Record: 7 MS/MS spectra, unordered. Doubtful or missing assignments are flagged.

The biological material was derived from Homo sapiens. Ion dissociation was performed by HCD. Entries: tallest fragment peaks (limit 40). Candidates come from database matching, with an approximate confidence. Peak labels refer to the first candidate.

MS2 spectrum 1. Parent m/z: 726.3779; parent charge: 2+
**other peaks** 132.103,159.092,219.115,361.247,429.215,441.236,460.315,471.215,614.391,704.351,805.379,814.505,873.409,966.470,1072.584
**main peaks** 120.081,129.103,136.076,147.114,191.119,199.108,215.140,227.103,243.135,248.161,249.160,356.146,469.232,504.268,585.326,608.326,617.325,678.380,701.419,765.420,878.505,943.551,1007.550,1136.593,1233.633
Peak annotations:
- 617.325: y(11)^2
- 356.146: PEE internal
- 765.420: y(7)
- 227.103: PE internal
- 1007.550: y(9)
- 199.108: PE-CO internal
- 878.505: y(8)
- 120.081: imm(F)
- 129.103: y(1)-H2O
- 585.326: y(11)-CH4SO^2
- 191.119: a(2)
- 1136.593: y(10)
- 943.551: y(9)-CH4SO
- 469.232: PEEI internal
- 701.419: y(7)-CH4SO
- 248.161: y(2)
- 1233.633: y(11)
- 215.140: LT internal
- 678.380: y(6)
- 147.114: y(1)
- 243.135: EI internal
- 608.326: y(11)-H2O^2
- 361.247: y(3)
- 814.505: y(8)-CH4SO
- 614.391: y(6)-CH4SO
- 460.315: y(4)
- 219.115: b(2)
Peptide matches:
#1 FAPEEISAM[+15.9949]VLTK [99%]

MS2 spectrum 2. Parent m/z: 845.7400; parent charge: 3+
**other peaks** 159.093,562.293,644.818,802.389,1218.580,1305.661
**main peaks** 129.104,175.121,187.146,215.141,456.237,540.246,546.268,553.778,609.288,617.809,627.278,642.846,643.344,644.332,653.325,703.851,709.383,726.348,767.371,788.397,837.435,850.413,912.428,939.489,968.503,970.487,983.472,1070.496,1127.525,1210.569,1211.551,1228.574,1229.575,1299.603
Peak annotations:
- 912.428: y(7)
- 627.278: y(5)
- 726.348: y(6)
- 1127.525: y(10)
- 983.472: y(8)
- 1070.496: y(9)
- 546.268: b(10)-NH3^2
- 175.121: y(1)
- 1299.603: y(12)
- 1229.575: y(11) iso1
- 1228.574: y(11)
- 540.246: y(4)
- 1210.569: y(11)-H2O
- 1211.551: y(11)-NH3
- 159.093: imm(W)
Peptide matches:
#1 [+42.0106]-QNRPGVQTQGQATGSAWVSSYDR [90%]

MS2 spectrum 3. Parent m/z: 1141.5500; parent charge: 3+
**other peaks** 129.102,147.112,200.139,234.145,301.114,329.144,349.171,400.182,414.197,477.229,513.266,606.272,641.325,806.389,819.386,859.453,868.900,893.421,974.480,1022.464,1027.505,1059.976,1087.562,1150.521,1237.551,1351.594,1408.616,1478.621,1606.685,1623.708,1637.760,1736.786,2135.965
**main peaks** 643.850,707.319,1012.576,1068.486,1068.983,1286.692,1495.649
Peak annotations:
- 1286.692: b(10)
- 643.850: b(10)^2
- 1068.983: y(20)^2 iso1
- 1495.649: y(14)
- 707.319: y(6)
- 1068.486: y(20)^2
- 1408.616: y(13)
- 129.102: y(1)-H2O
- 2135.965: y(20)
- 1623.708: y(15)
- 893.421: y(8)
- 477.229: y(4)
- 1059.976: y(20)-NH3^2
- 400.182: VDNA internal
- 349.171: y(3)
- 1606.685: y(15)-NH3
- 606.272: y(5)
- 1237.551: y(11)
- 1022.464: y(9)
- 234.145: y(2)
- 200.139: AK internal
- 1736.786: y(16)
- 806.389: y(7)
- 414.197: DNAL internal
- 301.114: DNA internal
- 329.144: VDN internal
- 868.900: y(16)^2
- 1351.594: y(12)
- 1150.521: y(10)
- 147.112: y(1)
- 1478.621: y(14)-NH3
Peptide matches:
#1 YPREAKVQWKVDNALQSGNSQESVTEQDSK as its M+1 isotope [65%]
#2 YPREAKVQWKVDN[+0.9840]ALQSGNSQESVTEQDSK [25%]

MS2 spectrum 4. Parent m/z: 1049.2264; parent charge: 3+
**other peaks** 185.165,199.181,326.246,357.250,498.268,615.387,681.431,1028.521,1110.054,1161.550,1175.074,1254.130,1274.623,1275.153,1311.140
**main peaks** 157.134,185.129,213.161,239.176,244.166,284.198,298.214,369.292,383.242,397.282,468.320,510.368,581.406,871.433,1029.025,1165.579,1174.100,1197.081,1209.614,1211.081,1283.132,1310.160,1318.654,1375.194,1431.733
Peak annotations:
- 284.198: b(3)
- 185.129: b(2)
- 1318.654: y(22)^2
- 397.282: b(4)
- 1283.132: y(21)^2
- 1375.194: y(23)^2
- 1209.614: y(20)^2
- 157.134: a(2)
- 1431.733: y(24)^2
- 510.368: b(5)
- 213.161: LV internal
- 1029.025: y(17)^2 iso1
- 581.406: b(6)
- 298.214: LIA internal
- 1165.579: y(19)-NH3^2
- 1110.054: y(18)^2
- 326.246: LVL internal
- 1028.521: y(17)^2
- 185.165: LV-CO internal
- 1274.623: y(21)-NH3^2
Peptide matches:
#1 ALVLIAFAQYLQQC[+57.0215]PFEDHVKLVNEVT [90%]

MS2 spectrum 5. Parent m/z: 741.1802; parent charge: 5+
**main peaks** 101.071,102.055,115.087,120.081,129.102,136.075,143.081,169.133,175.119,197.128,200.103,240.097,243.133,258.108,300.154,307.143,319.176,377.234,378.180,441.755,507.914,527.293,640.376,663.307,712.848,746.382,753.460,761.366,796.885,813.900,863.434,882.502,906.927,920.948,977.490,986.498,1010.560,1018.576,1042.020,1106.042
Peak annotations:
- 761.366: y(13)^2
- 136.075: imm(Y)
- 507.914: y(13)^3
- 120.081: imm(F)
- 663.307: y(11)^2
- 796.885: y(14)^2
- 712.848: y(12)^2
- 143.081: b(2)
- 115.087: a(2)
- 101.071: imm(Q)
- 378.180: y(3)
- 200.103: b(3)
- 746.382: b(8)
- 906.927: y(16)^2
- 129.102: y(1)-H2O
- 307.143: y(2)
Peptide matches:
#1 AAGFTAQVIILNHPGQISAGYAPVLDC[+57.0215]HTAHIAC[+57.0215]K [90%]
Probably mixed in: RIQEIIEQLDVTTSEYEKEKLNER [z=4] - y(1) 175.119, b(4) 527.293, b(5) 640.376, b(6) 753.460, b(7) 882.502, b(8) 1010.560

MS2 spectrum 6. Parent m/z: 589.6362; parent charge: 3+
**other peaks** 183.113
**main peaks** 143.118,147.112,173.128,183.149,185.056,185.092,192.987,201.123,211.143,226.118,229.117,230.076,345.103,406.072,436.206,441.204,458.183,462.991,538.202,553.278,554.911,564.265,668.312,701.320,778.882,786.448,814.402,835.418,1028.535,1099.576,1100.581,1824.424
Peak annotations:
- 183.149: a(2)
- 1028.535: y(9)
- 1100.581: y(10) iso1
- 1099.576: y(10)
- 778.882: y(14)^2
- 701.320: y(6)
- 814.402: y(7)
- 201.123: LN[+0.9840]-CO internal
- 835.418: y(15)^2
- 345.103: N[+0.9840]DN internal
- 436.206: y(4)
- 564.265: y(5)
- 230.076: DN internal
- 229.117: LN[+0.9840] internal
- 441.204: b(4)
- 147.112: y(1)
- 211.143: b(2)
Peptide matches:
#1 PLN[+0.9840]DNIATLLHQSSDK [90%]
#2 PLNDN[+0.9840]IATLLHQSSDK [10%]
Same sequence; the site is what is uncertain.

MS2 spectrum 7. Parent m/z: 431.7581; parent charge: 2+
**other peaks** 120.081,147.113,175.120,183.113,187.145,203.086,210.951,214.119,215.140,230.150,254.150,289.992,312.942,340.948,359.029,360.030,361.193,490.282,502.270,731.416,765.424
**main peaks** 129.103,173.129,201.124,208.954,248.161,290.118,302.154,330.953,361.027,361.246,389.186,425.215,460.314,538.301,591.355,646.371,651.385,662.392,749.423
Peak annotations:
- 749.423: y(7)
- 662.392: y(6)
- 361.246: y(3)
- 173.129: a(2)
- 248.161: y(2)
- 389.186: SAMV internal
- 591.355: y(5)
- 201.124: b(2)
- 290.118: SAM internal
- 460.314: y(4)
- 302.154: AMV internal
- 129.103: y(1)-H2O
- 731.416: y(7)-H2O
- 183.113: b(2)-H2O
- 147.113: y(1)
- 254.150: b(3)-H2O
- 203.086: AM internal
- 502.270: b(5)
- 215.140: LT internal
- 230.150: y(2)-H2O
- 187.145: LT-CO internal
Peptide matches:
#1 ISAMVLTK [99%]